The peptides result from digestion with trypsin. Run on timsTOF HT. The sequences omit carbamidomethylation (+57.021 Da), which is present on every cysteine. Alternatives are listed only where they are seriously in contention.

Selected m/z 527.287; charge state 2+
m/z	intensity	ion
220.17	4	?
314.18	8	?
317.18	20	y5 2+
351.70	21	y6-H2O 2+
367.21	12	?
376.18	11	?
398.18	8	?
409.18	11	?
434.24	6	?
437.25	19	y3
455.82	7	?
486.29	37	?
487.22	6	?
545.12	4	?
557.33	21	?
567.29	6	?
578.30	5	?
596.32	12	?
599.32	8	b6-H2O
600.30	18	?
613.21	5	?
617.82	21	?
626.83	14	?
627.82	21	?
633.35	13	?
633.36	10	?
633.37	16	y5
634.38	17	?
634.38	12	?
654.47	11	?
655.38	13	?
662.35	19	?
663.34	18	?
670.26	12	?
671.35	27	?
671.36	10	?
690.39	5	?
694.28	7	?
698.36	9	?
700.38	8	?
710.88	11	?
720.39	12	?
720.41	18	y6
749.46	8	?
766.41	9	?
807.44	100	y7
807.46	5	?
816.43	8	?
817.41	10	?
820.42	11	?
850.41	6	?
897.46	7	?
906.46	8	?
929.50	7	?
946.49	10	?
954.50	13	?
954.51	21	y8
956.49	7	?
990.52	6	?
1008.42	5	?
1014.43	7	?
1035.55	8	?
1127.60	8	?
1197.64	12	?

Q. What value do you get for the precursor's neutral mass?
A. Evaluating 2 × (m/z − 1.00728) gives 1052.559 Da.

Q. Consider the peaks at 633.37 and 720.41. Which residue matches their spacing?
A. Subtraction gives 87.04, which matches the residue mass of serine (S) (87.03).

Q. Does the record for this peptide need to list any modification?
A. No, nothing to report.

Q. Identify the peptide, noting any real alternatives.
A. VFSSPVVYR, almost certain

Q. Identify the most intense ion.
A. m/z 807.44 is due to y7, that is, the last 7 residues (SSPVVYR), charge 1+.

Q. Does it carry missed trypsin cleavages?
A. No.